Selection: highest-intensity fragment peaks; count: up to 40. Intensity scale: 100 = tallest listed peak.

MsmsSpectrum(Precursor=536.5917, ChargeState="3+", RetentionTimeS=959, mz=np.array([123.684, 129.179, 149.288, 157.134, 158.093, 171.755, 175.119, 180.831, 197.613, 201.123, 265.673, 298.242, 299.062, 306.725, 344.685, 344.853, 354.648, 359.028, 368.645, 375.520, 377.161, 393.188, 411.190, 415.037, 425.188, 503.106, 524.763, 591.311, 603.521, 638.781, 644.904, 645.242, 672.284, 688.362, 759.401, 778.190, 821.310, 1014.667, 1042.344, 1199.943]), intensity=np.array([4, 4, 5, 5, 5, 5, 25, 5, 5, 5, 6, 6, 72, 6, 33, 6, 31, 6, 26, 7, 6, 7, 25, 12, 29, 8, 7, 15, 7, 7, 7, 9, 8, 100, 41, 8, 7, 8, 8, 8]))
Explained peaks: y1 175.119; y5 591.311; y6 688.362; y6++ 344.685; y7 759.401; b6++ 368.645; b7++ 425.188; b6-CH4SO 672.284; a2 158.093; internal-SL 201.123
Proposed peptide: GQHEM[+15.9949]HLAPSLSER
Estimated confidence: 90%
Elemental formula: C66H106N22O23S | Error: +0.7 ppm | Bonds covered: 5 of 13 | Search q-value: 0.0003 | Organism: Candidatus Thiodictyon | Measured neutral mass: 1606.753 Da | Order taken from the database: G1-H6, S10-E13

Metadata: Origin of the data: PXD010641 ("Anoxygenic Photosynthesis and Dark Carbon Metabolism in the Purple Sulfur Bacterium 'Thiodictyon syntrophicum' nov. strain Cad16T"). The sample was prepared from Candidatus Thiodictyon syntrophicum str. Cad16. Purple sulfur bacterium str. Cad16T cultures were incubated in dialysis bags in the Lake Cadagno chemocline for three months. Samples were taken during day (light) and night (dark) to compare the proteome by label-free quantitative proteomics. The digestion used trypsin. How were the spectra acquired? On Q Exactive, using HCD.